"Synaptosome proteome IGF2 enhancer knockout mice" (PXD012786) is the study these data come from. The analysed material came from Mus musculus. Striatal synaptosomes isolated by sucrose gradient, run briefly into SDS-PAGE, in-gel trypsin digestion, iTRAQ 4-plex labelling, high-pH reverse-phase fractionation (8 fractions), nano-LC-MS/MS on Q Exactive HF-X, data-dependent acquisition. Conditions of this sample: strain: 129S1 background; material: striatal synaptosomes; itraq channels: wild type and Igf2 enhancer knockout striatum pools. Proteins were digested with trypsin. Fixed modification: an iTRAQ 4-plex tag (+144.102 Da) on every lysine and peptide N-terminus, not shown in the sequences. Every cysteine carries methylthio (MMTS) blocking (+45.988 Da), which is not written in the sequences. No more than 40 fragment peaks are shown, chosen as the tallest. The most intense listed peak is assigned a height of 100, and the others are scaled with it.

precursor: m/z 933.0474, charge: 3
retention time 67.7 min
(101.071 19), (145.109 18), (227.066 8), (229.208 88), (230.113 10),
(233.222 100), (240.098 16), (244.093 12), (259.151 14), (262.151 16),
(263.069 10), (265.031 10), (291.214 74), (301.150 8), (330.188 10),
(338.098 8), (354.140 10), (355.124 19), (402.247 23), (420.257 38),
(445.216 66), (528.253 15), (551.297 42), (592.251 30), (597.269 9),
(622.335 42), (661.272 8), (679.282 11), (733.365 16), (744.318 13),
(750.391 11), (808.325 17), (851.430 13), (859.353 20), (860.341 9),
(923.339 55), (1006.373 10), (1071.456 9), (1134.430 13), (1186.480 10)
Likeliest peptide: NADM(ox)SEDM(ox)QQDAVDCATQAMEK (almost certain, 99%)
Chemical formula: C102[13C]6H177N29[15N]2O45S5
Backbone bonds with an ion: 11 of 21
Organism: Mus musculus
Measured neutral mass: 2796.120 Da
Peak labels: imm(Q) = 101.071 | whole tag = 145.109 | internal TQ = 230.113 | internal QD = 244.093 | b1 = 259.151 | internal DM(ox) = 263.069 | internal DC = 265.031 | y1 = 291.214 | internal ATQ = 301.150 | b2 = 330.188 | y2-18 = 402.247 | y2 = 420.257 | b3 = 445.216 | b4-64 = 528.253 | y3 = 551.297 | b4 = 592.251 | y4 = 622.335 | b5-18 = 661.272 | b5 = 679.282 | y5-17 = 733.365 | y5 = 750.391 | b6 = 808.325 | b7-64 = 859.353